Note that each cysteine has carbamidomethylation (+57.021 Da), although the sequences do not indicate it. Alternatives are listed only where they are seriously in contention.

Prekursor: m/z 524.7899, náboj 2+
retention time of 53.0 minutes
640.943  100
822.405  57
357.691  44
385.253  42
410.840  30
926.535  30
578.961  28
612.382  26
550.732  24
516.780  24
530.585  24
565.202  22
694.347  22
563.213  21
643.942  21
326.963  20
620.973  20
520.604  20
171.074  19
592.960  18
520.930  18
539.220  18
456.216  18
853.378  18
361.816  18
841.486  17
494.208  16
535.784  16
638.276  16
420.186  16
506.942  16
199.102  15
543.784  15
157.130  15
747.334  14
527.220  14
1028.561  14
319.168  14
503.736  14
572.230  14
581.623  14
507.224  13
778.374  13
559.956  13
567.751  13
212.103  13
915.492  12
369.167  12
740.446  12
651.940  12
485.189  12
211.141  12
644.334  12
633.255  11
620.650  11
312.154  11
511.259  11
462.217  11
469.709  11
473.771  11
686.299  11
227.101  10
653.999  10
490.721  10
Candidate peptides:
1. LIQDFIGSR 90%
Mods: none
Elemental formula: C47H77N13O14
Monoisotopic mass: 1047.5713 Da
Precursor mass error: -5.8 ppm
Cleavages seen: 3 of 8
Annotated peaks: 822.41 y(7), 694.35 y(6), 319.17 y(3)

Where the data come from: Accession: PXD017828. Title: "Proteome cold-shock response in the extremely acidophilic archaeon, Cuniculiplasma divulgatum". Source organism: Cuniculiplasma divulgatum. Sample conditions: strain: S5 (JCM 30642T); material: cells; medium: modified DSMZ medium 88. Proteins were digested with trypsin.